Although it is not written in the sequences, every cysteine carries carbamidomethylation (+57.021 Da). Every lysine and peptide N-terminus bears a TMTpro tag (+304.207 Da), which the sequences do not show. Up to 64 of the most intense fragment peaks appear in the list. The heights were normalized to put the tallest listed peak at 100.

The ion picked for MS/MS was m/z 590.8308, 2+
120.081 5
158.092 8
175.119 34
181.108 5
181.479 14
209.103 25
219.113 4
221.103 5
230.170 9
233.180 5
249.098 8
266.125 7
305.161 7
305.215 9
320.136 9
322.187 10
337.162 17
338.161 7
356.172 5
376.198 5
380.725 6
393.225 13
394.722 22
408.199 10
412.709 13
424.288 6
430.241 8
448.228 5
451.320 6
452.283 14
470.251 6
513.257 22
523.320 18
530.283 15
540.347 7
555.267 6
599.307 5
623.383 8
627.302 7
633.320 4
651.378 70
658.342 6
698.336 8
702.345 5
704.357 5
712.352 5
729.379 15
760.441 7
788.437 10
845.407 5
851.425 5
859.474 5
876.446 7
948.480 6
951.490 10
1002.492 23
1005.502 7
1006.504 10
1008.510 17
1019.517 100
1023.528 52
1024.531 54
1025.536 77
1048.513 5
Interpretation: FAQHAFR (confidence 99%)
Elemental formula: C49[13C]7H82N14[15N]2O12; Mass error: -0.3 ppm; Matched intensity: 39%; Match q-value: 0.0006; Measured neutral mass: 1179.647 Da
Assignments:
120.081 5 Imm-F
158.092 8 y1-NH3
175.119 34 y1
181.108 5 none
181.479 14 none
209.103 25 none
219.113 4 none
221.103 5 none
230.170 9 none
233.180 5 none
249.098 8 none
266.125 7 none
305.161 7 y2-NH3
305.215 9 cleaved tag
320.136 9 none
322.187 10 y2
337.162 17 int(AQH)
338.161 7 none
356.172 5 int(HAF)
376.198 5 y3-NH3
380.725 6 none
393.225 13 y3
394.722 22 b4++
408.199 10 int(AQHA)
412.709 13 none
424.288 6 a1
430.241 8 b5++
448.228 5 none
451.320 6 none
452.283 14 b1
470.251 6 none
513.257 22 y4-NH3
523.320 18 b2
530.283 15 y4
540.347 7 none
555.267 6 none
599.307 5 none
623.383 8 a3
627.302 7 none
633.320 4 none
651.378 70 b3
658.342 6 y5
698.336 8 none
702.345 5 none
704.357 5 none
712.352 5 y6-NH3
729.379 15 y6
760.441 7 a4
788.437 10 b4
845.407 5 none
851.425 5 none
859.474 5 b5
876.446 7 none
948.480 6 none
951.490 10 none
1002.492 23 none
1005.502 7 none
1006.504 10 none
1008.510 17 none
1019.517 100 none
1023.528 52 none
1024.531 54 none
1025.536 77 none
1048.513 5 none

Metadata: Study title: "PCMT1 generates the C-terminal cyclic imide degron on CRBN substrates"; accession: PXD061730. Organisms in this study: Homo sapiens and Mus musculus. Conditions of this sample: run type: fraction series; material: hippocampus; tmt channels: wild type and Crbn knockout mice (4 each); fraction: 4. The enzyme used for digestion was trypsin. Fragmentation: HCD; instrument: Orbitrap Eclipse.